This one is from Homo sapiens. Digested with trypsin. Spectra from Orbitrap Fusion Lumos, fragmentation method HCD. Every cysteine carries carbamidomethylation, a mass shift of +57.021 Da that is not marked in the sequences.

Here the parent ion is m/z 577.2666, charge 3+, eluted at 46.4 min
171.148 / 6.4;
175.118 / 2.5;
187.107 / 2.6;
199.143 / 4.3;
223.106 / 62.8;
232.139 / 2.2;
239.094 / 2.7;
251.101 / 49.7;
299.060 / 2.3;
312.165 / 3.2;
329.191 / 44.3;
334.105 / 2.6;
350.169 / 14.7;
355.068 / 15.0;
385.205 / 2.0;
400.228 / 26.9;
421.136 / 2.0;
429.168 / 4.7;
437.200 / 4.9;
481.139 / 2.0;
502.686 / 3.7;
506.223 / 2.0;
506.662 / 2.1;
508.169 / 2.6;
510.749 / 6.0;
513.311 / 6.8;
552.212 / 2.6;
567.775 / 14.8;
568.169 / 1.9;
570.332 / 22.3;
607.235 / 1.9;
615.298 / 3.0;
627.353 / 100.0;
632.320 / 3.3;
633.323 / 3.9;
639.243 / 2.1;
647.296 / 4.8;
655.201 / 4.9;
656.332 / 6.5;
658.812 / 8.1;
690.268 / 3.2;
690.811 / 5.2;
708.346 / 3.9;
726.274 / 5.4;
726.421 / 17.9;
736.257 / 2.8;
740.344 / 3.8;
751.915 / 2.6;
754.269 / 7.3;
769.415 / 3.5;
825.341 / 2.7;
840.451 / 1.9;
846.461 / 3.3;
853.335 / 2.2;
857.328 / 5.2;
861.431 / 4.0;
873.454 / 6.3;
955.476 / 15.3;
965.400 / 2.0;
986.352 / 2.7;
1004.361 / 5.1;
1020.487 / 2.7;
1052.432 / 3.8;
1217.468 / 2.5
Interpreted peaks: 175.118 y1; 187.107 int(VS); 223.106 a2; 232.139 y2; 251.101 b2; 312.165 y3-NH3; 329.191 y3; 334.105 int(GEM[+15.9949]); 350.169 b3; 400.228 y4; 421.136 int(SGEM[+15.9949]); 437.200 b4; 481.139 int(GEM[+15.9949]M[+15.9949]); 506.223 b5-H2O; 510.749 y10^2+; 513.311 y5; 570.332 y6; 615.298 y13-CH4SO^2+; 627.353 y7; 647.296 y13^2+; 658.812 y14-CH4SO^2+; 690.811 y14^2+; 708.346 y15-CH4SO^2+; 726.421 y8; 740.344 y15^2+; 857.328 b8; 873.454 y9; 986.352 b9-H2O; 1004.361 b9; 1020.487 y10; 1217.468 b12
Likeliest peptide: SYVSSGEM[+15.9949]M[+15.9949]VGGLAPGR, high
Modified residues: oxidation on M8 and oxidation on M9; Monoisotopic mass: 1728.7811 Da; Mass error: -1.8 ppm; Bond coverage: 13 of 16; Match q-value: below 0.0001; From protein: Glial fibrillary acidic protein (GFAP, P14136); Location: 13-29; Organism: Homo sapiens; Order not shown by the fragments: S1-Y2, S5-E7